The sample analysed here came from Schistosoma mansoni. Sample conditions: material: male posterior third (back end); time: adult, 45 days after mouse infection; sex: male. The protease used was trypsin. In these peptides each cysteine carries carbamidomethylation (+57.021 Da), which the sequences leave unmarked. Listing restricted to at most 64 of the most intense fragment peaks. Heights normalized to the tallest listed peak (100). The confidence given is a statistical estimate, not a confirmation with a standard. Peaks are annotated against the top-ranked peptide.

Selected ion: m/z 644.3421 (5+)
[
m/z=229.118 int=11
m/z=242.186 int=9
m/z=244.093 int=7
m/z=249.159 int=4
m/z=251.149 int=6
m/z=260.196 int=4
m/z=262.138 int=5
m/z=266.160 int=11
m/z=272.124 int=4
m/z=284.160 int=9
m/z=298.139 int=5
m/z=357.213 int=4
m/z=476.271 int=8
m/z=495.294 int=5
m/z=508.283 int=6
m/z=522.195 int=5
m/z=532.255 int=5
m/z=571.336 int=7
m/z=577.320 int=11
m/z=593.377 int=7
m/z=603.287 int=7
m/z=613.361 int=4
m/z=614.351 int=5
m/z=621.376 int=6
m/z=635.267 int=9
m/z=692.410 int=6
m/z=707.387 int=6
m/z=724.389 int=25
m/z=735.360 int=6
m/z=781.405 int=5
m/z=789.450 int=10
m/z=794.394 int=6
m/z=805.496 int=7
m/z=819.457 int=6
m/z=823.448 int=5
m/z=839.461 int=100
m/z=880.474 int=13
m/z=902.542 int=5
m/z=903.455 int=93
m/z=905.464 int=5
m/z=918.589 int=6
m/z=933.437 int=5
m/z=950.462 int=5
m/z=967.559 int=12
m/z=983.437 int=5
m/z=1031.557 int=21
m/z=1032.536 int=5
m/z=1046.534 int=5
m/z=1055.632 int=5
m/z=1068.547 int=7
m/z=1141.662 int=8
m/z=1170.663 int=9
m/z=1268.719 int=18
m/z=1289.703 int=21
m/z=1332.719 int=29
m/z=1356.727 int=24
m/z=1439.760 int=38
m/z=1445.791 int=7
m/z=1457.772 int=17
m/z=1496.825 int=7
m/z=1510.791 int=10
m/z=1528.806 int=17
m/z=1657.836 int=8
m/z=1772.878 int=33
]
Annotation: y7+ at 903.455, y8+ +K at 1031.557, y11+ +STL at 1332.719, y12+ +L at 1445.791, b2+ +HK at 266.160, b4+ +EL at 508.283, b5+ +I at 621.376, b6+ +A at 692.410, b7+ +L at 805.496, b8+ +L at 918.589, b9+ +H at 1055.632, b10+ +D at 1170.663, b11++ +G at 614.351, b12+ +E at 1356.727, b13+ +T at 1457.772, b14+ +A at 1528.806, b15+ +E at 1657.836, b16+ +D at 1772.878, y7-CH4SO+ at 839.461, y8-CH4SO+ at 967.559, y11-CH4SO+ at 1268.719, y13-CH4SO+ at 1496.825, b10-NH3++ at 577.320, b13-H2O+ at 1439.760, b14-H2O+ at 1510.791, a5+ at 593.377, int. DL at 229.118, int. LK at 242.186, int. LH at 251.149
Peptide: HKELIALLHDGETAEDLSTLKPEELLM(+15.99)R - confident
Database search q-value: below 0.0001
Precursor neutral mass: 3216.674 Da